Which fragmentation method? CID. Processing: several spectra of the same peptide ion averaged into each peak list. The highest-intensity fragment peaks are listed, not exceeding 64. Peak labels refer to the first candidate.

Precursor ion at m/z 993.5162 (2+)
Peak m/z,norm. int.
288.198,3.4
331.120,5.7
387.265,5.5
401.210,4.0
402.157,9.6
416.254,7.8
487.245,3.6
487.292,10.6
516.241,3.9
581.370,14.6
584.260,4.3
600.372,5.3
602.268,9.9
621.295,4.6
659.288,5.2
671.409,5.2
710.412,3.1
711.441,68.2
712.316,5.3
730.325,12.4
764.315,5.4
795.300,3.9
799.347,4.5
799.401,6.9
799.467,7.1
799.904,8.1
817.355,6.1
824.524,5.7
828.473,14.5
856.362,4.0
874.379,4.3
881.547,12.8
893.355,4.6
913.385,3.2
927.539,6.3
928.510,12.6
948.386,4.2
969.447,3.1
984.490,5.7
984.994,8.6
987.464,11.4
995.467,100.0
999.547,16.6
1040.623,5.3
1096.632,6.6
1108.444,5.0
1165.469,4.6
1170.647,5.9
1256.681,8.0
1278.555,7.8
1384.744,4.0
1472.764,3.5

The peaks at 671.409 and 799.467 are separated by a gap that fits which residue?
A residue mass of 128.059, that of glutamine (Q), matches the observed gap of 128.058.

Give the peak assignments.
288.198 is y2, 331.120 is b3, 402.157 is b4, 416.254 is y3, 487.292 is y4, 584.260 is b6-H2O, 600.372 is y5, 602.268 is b6, 659.288 is b7, 671.409 is y6, 712.316 is b8-H2O, 730.325 is b8, 799.347 is b9-H2O, 799.467 is y7, 817.355 is b9, 856.362 is b10-H2O, 874.379 is b10, 928.510 is y8, 969.447 is b11-H2O, 984.490 is prec-H2O++, 984.994 is prec-NH3++, 987.464 is b11, 999.547 is y9, 1256.681 is y12, 1384.744 is y14

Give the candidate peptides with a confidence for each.
SQDALSGASGIAEQALAQIR 0.99